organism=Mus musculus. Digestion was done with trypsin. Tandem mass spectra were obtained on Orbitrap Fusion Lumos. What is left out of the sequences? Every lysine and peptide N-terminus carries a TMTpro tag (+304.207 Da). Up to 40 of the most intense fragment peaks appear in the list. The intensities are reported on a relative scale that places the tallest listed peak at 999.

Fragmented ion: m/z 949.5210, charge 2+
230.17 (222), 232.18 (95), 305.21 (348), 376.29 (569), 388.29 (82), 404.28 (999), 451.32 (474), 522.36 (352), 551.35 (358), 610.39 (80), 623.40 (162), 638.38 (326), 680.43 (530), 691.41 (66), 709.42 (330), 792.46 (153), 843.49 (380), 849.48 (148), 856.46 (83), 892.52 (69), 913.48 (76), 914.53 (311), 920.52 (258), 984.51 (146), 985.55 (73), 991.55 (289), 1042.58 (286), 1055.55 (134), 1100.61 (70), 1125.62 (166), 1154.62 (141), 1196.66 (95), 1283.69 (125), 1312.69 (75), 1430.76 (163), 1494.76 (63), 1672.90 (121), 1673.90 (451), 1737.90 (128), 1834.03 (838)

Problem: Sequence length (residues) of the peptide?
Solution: Number of residues: 13.

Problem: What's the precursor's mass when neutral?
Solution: Evaluating 2 × (m/z − 1.00728) gives 1897.027 Da.

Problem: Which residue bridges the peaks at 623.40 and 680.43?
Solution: Subtraction gives 57.03, which matches the residue mass of glycine (G) (57.02).

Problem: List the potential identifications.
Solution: VFSAM(ox)GAAYGTAK, 0.99

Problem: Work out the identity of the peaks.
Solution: {"305.21": "cleaved tag", "376.29": "a1", "404.28": "b1", "451.32": "y1", "522.36": "y2", "551.35": "b2", "610.39": "a3", "623.40": "y3", "638.38": "b3", "680.43": "y4", "691.41": "b4-H2O", "709.42": "b4", "792.46": "b5-CH4SO", "843.49": "y5", "849.48": "b6-CH4SO", "856.46": "b5", "913.48": "b6", "914.53": "y6", "920.52": "b7-CH4SO", "984.51": "b7", "991.55": "b8-CH4SO", "1042.58": "y8", "1055.55": "b8", "1125.62": "y9-CH4SO", "1154.62": "b9-CH4SO", "1196.66": "y10-CH4SO", "1283.69": "y11-CH4SO", "1312.69": "b11-CH4SO", "1430.76": "y12-CH4SO", "1494.76": "y12"}

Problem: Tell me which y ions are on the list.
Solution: y1, y2, y3, y4, y5, y6, y8 and y12.

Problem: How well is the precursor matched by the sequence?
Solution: The expected m/z is 949.5205, making the error +0.5 ppm.

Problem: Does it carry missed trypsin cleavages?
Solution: Missed cleavages: none.

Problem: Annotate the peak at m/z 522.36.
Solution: The m/z 522.36 peak is y2, meaning the last 2 residues (AK), charge 1+.